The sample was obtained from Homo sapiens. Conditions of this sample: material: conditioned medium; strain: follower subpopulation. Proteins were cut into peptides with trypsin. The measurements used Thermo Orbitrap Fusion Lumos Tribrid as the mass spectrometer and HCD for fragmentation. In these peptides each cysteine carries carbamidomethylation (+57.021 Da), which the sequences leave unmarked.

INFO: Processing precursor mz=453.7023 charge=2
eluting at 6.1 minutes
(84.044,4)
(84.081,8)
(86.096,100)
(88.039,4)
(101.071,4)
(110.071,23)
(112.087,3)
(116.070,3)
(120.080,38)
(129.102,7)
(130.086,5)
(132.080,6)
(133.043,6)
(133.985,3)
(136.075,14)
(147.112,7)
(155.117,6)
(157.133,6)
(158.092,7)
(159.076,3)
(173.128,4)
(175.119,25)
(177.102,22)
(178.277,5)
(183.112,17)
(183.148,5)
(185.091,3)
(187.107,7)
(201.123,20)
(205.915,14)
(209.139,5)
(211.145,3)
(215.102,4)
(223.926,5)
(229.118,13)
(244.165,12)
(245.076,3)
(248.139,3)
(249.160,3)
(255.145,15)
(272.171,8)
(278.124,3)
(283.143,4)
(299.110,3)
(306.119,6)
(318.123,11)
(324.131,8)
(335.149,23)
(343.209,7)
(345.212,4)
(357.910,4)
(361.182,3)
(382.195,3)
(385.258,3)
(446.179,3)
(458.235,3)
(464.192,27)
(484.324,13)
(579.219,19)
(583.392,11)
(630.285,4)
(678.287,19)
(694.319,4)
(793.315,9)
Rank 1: IDVDECR 50%; LDVDECR 50%
The sequence fits with Ile and with Leu.
Neutral mass: 905.390 Da
Ion assignments under the best match: 86.096 immonium L/I, 464.192 y3, 175.119 y1, 335.149 y2, 201.123 a2, 678.287 y5, 579.219 y4, 229.118 b2, 318.123 y2-NH3, 793.315 y6, 158.092 y1-NH3, 187.107 DV-CO internal, 133.043 immonium C(cam), 215.102 DV internal, 88.039 immonium D, 84.044 immonium E-H2O, 245.076 DE internal, 112.087 immonium R-NH3, 446.179 y3-H2O